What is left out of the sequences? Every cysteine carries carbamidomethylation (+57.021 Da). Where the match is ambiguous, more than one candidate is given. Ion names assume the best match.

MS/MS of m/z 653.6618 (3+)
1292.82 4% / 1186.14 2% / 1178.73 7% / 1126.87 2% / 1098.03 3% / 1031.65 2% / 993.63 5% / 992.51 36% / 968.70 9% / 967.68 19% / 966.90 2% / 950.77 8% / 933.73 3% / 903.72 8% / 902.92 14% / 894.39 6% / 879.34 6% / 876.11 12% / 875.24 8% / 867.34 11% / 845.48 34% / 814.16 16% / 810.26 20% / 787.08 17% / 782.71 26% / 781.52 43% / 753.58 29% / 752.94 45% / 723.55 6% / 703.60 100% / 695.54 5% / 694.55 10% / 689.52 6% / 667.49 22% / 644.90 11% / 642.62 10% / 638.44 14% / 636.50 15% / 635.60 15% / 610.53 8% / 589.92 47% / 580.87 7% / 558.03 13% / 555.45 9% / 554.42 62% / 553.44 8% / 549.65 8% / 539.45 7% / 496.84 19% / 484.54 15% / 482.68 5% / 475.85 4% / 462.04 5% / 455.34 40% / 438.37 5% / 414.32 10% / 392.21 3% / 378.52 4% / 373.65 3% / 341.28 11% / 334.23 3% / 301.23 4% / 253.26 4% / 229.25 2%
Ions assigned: 341.28 y2 +WK[Label:13C(6)15N(2)]; 455.34 y3 +N; 554.42 y4 +V; 667.49 y5 +I; 334.23 y5++; 781.52 y6 +N; 967.68 y7 +W; 484.54 y7++; 558.03 y8++ +F; 845.48 b7; 992.51 b8 +F; 496.84 b8++; 1178.73 b9 +W; 589.92 b9++; 703.60 b11++ +NI; 752.94 b12++ +V; 810.26 b13++ +N; 902.92 b14++ +W; 438.37 y3-NH3; 414.32 b7-H2O++; 580.87 b9-H2O++; 694.55 b11-H2O++; 555.45 y4 isotope; 782.71 y6 isotope; 968.70 y7 isotope; 993.63 b8 isotope
Sequence: R[Label:13C(6)15N(4)]PDYMTAFWNIVNWK[Label:13C(6)15N(2)]
Probability: 99%
Modifications: a heavy SILAC label on R1 and a heavy SILAC label on K15
Share of listed intensity explained: 69%
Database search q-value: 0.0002
Protein match: Superoxide dismutase [Mn/Fe] 2 (sodM, P66830)
Residues: 175-189
Measured neutral mass: 1957.964 Da

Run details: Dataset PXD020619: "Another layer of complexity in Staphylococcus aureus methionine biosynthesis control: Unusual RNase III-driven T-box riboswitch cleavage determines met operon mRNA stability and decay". organism=Staphylococcus aureus subsp. aureus str. Newman. The sample: strain: Newman; material: cells; medium: chemically defined medium without methionine; treatment: methionine addition after methionine deprivation; dose: 10 mM methionine. The enzyme used for digestion was trypsin. MS2 resolution: low (0.5 m/z tolerance).